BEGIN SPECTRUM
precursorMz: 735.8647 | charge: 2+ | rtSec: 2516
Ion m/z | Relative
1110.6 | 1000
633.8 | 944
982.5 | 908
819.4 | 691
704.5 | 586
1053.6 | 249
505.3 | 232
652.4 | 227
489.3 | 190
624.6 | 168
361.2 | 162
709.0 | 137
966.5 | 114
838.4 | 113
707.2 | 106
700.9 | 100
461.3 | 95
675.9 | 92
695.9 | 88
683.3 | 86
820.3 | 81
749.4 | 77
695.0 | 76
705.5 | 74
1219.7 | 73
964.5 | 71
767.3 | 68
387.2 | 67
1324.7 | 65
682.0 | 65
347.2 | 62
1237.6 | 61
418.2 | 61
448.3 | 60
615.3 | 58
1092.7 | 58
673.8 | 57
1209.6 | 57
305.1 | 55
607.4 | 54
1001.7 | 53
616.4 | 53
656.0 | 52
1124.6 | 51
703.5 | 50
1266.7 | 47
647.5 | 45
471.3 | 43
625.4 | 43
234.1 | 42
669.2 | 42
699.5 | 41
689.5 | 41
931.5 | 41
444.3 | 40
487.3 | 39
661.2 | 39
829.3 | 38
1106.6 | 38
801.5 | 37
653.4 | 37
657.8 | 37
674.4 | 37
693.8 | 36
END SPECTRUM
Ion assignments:
  234.1 y2
  347.2 y3
  448.3 y4
  505.3 y5
  704.5 y7
  819.4 y8
  982.5 y9
  1053.6 y10
  1110.6 y11
  1266.7 y12
  633.8 y12 2+
  707.2 y13 2+
  361.2 b3
  418.2 b4
  489.3 b5
  652.4 b6
  767.3 b7
  838.4 b8
  966.5 b9
  1124.6 b11
  1237.6 b12
  1324.7 b13
  487.3 y5-H2O
  801.5 y8-H2O
  964.5 y9-H2O
  1092.7 y11-H2O
  471.3 b5-H2O
  749.4 b7-H2O
  1106.6 b11-H2O
  1219.7 b12-H2O
  461.3 a5
  1209.6 a12
  653.4 b6 iso1
  705.5 y7 iso1
  820.3 y8 iso1
Assignment: GFK(fo)GAYDAQGTLSK
Probability: 80%
Other possibilities: (fo)-GFKGAYDAQGTLSK (10%)
Too few site-determining ions to place the modification firmly.
Observed mass: 1469.715 Da

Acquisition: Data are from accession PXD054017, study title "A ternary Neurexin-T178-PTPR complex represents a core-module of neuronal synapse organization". Organisms in this study: Mus musculus and Rattus norvegicus. Recorded for this sample: material: brain membrane fraction; treatment: affinity purification with anti-GBRA1; method: Orbitrap Elite, CID top10. Digestion of the proteins employed trypsin. Fragment tolerance: 0.5 m/z.